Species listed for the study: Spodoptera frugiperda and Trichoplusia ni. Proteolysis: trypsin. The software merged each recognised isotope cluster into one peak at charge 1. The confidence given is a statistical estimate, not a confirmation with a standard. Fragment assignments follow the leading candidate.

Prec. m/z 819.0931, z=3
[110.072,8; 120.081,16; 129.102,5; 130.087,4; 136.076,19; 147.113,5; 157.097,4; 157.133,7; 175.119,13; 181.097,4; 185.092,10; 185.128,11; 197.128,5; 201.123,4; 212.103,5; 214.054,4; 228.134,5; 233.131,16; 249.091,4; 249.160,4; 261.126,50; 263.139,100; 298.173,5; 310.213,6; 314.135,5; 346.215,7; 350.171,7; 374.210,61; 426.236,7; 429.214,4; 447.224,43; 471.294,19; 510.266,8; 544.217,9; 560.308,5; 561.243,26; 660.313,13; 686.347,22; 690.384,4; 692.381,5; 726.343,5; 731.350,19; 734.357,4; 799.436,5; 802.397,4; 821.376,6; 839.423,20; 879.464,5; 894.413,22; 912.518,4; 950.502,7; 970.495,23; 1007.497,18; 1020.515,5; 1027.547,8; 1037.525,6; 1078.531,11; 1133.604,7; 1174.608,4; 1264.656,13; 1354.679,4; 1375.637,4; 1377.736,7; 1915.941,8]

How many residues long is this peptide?
22 amino acid residues.

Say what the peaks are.
110.072 immonium H; 136.076 immonium Y; 175.119 y1; 426.236 internal PTIN; 510.266 b5; 544.217 y4-NH3; 561.243 y4; 660.313 y5; 726.343 b7; 731.350 y6; 839.423 b8; 894.413 y7; 1007.497 y8; 1037.525 b10; 1078.531 y9; 1264.656 b12; 1377.736 b13

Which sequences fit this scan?
TATHVSELPTINLALYAVPC(+57.02)ER
Probability: 99%